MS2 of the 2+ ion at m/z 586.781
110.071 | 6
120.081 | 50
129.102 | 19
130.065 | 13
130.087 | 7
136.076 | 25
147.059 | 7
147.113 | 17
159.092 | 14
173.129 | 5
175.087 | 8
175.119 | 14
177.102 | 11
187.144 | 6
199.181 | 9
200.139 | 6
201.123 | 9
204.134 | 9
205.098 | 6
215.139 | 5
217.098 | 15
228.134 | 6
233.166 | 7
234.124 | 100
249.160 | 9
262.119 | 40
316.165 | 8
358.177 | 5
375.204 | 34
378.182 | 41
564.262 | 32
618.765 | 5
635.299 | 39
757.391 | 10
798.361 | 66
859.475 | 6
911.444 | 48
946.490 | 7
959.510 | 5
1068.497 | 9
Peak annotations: immonium F 120.081 | y_1-H2O 129.102 | y_1-NH3 130.087 | immonium Y 136.076 | y_1 147.113 | immonium W 159.092 | y_2 204.134 | a_2 234.124 | b_2 262.119 | b_3-NH3 358.177 | b_3 375.204 | y_3 378.182 | y_4 564.262 | y_5 635.299 | y_6 798.361 | y_7 911.444
Best candidate: NFLYAWC(pam)GK
Chance of being right: 90%
Not ruled out: none
Modified residues: propionamide on C7; Formula: C56H77N13O13S; Share of listed intensity explained: 74%; Cleavages seen: 7 of 8; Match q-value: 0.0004; Protein match: ATP-dependent RNA helicase A (DHX9, Q08211); Protein's organism: Homo sapiens; Observed mass: 1171.547 Da

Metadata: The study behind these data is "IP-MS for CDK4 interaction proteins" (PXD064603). The sample material stems from Homo sapiens. Recorded for this sample: strain: HEK-293T; material: cells; genotype: Flag empty vector; treatment: anti-Flag immunoprecipitation; time: 48 h after transfection; extract: Flag M2-agarose pull-down, SDS-PAGE. Cleavage enzyme: trypsin. Spectra from Orbitrap Fusion Lumos, fragmentation method HCD.